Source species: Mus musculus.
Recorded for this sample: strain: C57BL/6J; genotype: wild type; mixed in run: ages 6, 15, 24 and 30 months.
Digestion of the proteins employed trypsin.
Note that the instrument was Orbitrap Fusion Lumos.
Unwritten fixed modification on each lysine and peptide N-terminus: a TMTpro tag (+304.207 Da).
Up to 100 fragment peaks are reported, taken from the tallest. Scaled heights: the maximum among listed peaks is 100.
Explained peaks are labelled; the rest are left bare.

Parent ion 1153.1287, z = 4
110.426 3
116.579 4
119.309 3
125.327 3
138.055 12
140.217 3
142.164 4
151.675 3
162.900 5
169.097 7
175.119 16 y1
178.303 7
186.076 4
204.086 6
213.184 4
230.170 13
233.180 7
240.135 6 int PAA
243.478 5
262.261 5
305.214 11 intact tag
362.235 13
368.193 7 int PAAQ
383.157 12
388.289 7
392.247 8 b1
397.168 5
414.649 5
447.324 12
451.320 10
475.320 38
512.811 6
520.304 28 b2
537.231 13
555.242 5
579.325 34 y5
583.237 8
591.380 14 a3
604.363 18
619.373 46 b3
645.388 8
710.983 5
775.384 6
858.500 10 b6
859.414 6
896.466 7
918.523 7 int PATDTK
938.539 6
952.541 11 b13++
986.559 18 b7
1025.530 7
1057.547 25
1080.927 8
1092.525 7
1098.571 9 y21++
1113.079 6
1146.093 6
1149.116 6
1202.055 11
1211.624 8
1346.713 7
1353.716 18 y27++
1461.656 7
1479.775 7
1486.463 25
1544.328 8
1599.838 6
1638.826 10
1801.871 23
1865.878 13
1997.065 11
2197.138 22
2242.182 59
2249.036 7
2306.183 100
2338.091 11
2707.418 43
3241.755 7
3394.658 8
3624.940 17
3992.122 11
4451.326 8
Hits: {"SQVPAAQPATDTKPATAAVPSSPSVRPEAALVNPDSFGIR": 0.60, "something unlisted": 0.40}
Precursor neutral mass: 4608.486 Da